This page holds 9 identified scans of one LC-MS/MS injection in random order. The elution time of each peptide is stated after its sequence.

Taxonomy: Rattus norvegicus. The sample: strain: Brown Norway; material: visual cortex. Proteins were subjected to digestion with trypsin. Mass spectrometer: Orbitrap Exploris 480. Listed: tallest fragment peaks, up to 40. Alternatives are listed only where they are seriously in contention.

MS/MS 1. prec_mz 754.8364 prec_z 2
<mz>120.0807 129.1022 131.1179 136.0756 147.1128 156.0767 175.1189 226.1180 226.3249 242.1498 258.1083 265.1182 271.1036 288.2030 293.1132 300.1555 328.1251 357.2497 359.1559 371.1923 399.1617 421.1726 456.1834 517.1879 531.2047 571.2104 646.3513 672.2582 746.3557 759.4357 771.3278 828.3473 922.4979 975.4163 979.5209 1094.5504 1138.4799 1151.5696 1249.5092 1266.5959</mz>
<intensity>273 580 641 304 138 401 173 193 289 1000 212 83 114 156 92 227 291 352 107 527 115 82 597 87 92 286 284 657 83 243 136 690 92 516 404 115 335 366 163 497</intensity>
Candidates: {"LQEYFGVTDGAGDH": "99%"}
Fragment assignments: 120.0807 [F immonium], 136.0756 [Y immonium], 156.0767 [y1], 242.1498 [b2], 258.1083 [QE internal], 265.1182 [EY-CO internal], 271.1036 [y2], 293.1132 [EY internal], 328.1251 [y3], 371.1923 [b3], 399.1617 [y4], 421.1726 [QEY internal], 456.1834 [y5], 571.2104 [y6], 672.2582 [y7], 771.3278 [y8], 828.3473 [y9], 975.4163 [y10], 1138.4799 [y11], 1249.5092 [y12-H2O]
RT: 57.9 min

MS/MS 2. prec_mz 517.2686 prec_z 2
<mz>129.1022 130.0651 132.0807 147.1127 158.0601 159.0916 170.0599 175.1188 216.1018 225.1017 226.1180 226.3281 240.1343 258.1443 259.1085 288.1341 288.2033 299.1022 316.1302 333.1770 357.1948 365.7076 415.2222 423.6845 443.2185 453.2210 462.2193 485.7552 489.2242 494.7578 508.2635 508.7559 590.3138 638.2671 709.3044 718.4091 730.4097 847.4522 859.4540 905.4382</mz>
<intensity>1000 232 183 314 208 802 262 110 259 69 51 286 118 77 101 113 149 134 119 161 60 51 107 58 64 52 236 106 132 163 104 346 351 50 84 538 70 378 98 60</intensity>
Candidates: {"WEKKEGEK": "99%"}
Fragment assignments: 129.1022 [y1-H2O], 147.1127 [y1], 159.0916 [W immonium], 258.1443 [y2-H2O], 288.1341 [a2], 316.1302 [b2], 333.1770 [y3], 415.2222 [y7-H2O++], 462.2193 [y4], 508.2635 [p-H2O++], 508.7559 [p-NH3++], 590.3138 [y5], 718.4091 [y6], 847.4522 [y7]
RT: 5.6 min

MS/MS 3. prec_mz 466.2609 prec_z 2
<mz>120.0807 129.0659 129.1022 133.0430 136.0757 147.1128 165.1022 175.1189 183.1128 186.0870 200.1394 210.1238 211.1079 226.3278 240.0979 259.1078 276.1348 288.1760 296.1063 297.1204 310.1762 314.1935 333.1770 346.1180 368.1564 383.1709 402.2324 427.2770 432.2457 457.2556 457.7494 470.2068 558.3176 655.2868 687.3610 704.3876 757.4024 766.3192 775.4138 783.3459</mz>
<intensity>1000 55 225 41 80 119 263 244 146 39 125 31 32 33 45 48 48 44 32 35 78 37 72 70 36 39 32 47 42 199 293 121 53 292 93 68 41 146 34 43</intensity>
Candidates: {"QVEMIRR": "99%"}
Fragment assignments: 175.1189 [y1], 200.1394 [a2], 210.1238 [b2-H2O], 211.1079 [b2-NH3], 288.1760 [y4++], 314.1935 [y2-NH3], 402.2324 [y6++], 427.2770 [y3-NH3], 457.2556 [p-H2O++], 457.7494 [p-NH3++], 470.2068 [b4-H2O], 558.3176 [y4-NH3], 687.3610 [y5-NH3], 704.3876 [y5], 757.4024 [b6]
RT: 20.9 min

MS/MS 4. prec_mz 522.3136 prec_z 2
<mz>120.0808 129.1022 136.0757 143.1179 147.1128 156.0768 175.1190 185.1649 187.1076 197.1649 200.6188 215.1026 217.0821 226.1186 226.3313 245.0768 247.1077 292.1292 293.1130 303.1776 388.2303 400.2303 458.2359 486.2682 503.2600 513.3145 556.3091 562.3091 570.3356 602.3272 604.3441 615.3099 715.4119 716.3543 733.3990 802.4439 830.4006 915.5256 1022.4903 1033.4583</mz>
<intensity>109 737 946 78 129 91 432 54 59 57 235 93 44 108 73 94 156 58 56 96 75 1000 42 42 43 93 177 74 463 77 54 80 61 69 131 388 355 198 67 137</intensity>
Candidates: {"KLSLVDVNR": "99%"}
Fragment assignments: 175.1190 [y1], 388.2303 [y3], 503.2600 [y4], 513.3145 [p-H2O++], 602.3272 [y5], 715.4119 [y6], 802.4439 [y7], 915.5256 [y8]
Further peaks fit a co-eluting peptide: LTRDETNYGIPQR, charge 3, m/z 521.60; its peaks: 303.1776 [y2], 400.2303 [y3], 486.2682 [b4], 570.3356 [y5], 615.3099 [b5], 716.3543 [b6], 733.3990 [y6], 830.4006 [b7]
RT: 36.7 min

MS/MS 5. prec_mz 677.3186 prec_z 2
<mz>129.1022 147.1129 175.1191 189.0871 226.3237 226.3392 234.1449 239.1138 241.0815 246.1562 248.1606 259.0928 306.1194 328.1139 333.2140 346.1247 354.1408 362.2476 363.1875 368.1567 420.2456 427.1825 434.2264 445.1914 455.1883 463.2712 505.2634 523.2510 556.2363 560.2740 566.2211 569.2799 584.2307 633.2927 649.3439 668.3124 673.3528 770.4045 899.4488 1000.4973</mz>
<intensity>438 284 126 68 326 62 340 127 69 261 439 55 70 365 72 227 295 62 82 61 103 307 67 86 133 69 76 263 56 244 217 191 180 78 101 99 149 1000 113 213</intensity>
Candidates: {"SEHTEPPAAADTK": "99%"}
Fragment assignments: 129.1022 [y1-H2O], 147.1129 [y1], 189.0871 [a2], 239.1138 [HT internal], 248.1606 [y2], 354.1408 [b3], 363.1875 [y3], 368.1567 [EHT internal], 434.2264 [y4], 455.1883 [b4], 505.2634 [y5], 523.2510 [PPAAAD internal], 556.2363 [a5], 560.2740 [y11-H2O++], 566.2211 [b5-H2O], 569.2799 [y11++], 584.2307 [b5], 668.3124 [p-H2O++], 673.3528 [y7], 770.4045 [y8], 899.4488 [y9], 1000.4973 [y10]
RT: 16.6 min

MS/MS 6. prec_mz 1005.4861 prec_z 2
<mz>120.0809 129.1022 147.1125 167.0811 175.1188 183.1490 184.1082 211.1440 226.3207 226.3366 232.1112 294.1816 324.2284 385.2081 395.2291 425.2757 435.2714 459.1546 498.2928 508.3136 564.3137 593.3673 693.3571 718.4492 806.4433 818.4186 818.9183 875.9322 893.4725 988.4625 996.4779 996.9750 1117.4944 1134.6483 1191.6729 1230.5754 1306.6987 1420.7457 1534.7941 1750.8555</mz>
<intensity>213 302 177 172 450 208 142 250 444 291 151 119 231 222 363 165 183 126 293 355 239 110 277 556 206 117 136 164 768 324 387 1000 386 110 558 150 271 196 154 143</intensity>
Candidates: {"QMDTNNDGKLSLEEFIR": "99%"}
Fragment assignments: 120.0809 [F immonium], 175.1188 [y1], 232.1112 [a2], 435.2714 [y3], 459.1546 [b4-NH3], 564.3137 [y4], 693.3571 [y5], 806.4433 [y6], 818.4186 [y14++], 818.9183 [y14++ isotope], 875.9322 [y15++], 893.4725 [y7], 996.4779 [p-H2O++], 996.9750 [p-NH3++], 1117.4944 [b10], 1134.6483 [y9], 1191.6729 [y10], 1306.6987 [y11], 1420.7457 [y12], 1534.7941 [y13], 1750.8555 [y15]
RT: 70.1 min

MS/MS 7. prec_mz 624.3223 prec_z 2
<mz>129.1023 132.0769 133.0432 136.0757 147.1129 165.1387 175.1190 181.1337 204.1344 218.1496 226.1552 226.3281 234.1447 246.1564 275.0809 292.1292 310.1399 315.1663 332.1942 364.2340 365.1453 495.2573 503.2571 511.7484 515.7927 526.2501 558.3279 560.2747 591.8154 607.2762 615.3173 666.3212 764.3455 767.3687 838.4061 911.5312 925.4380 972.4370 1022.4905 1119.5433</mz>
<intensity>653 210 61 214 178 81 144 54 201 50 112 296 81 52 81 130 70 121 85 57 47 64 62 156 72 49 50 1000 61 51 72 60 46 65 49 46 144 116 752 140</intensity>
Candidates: {"KPPSATYGSSPR": "99%"}
Fragment assignments: 136.0757 [Y immonium], 175.1190 [y1], 226.1552 [b2], 503.2571 [y5], 511.7484 [y10++], 560.2747 [y11++], 615.3173 [p-H2O++], 666.3212 [y6], 767.3687 [y7], 838.4061 [y8], 925.4380 [y9], 1022.4905 [y10], 1119.5433 [y11]
RT: 18.7 min

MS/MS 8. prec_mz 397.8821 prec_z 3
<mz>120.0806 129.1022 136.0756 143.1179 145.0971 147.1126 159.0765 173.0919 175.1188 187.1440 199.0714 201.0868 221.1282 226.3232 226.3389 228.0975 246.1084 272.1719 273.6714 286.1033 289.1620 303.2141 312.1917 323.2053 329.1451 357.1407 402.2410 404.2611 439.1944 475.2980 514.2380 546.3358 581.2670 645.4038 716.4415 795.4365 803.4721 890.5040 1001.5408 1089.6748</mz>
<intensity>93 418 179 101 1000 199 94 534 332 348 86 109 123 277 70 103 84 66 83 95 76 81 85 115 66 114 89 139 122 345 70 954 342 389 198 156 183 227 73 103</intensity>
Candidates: {"TAESSAVAATKR": "99%"}
Fragment assignments: 145.0971 [a2], 159.0765 [SA internal], 173.0919 [b2], 175.1188 [y1], 201.0868 [AE internal], 228.0975 [SSA-H2O internal], 246.1084 [SSA internal], 273.6714 [y5++], 303.2141 [y2], 323.2053 [y6++], 402.2410 [y8++], 404.2611 [y3], 475.2980 [y4], 546.3358 [y5], 645.4038 [y6], 716.4415 [y7], 803.4721 [y8], 890.5040 [y9], 1001.5408 [y10-H2O]
RT: 19.5 min

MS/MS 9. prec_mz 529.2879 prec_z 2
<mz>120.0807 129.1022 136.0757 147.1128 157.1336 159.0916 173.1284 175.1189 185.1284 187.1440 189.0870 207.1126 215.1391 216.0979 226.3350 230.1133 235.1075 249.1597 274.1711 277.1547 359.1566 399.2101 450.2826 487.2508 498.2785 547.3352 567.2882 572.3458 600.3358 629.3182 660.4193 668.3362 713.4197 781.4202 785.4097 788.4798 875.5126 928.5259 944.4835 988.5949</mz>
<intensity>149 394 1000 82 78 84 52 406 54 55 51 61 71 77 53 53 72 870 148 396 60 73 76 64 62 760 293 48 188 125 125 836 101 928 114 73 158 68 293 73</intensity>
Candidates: {"IYITGSTFR": "99%"}
Fragment assignments: 120.0807 [F immonium], 136.0757 [Y immonium], 175.1189 [y1], 187.1440 [IT-CO internal], 189.0870 [ST internal], 215.1391 [IT internal], 249.1597 [a2], 277.1547 [b2], 567.2882 [y5], 668.3362 [y6], 781.4202 [y7], 944.4835 [y8]
Further peaks fit a co-eluting peptide: KTQEILSQLPFKR, charge 3, m/z 529.98; its peaks: 450.2826 [y3], 487.2508 [b4], 547.3352 [y4], 600.3358 [b5], 660.4193 [y5], 713.4197 [b6], 788.4798 [y6], 875.5126 [y7], 988.5949 [y8]
RT: 50.2 min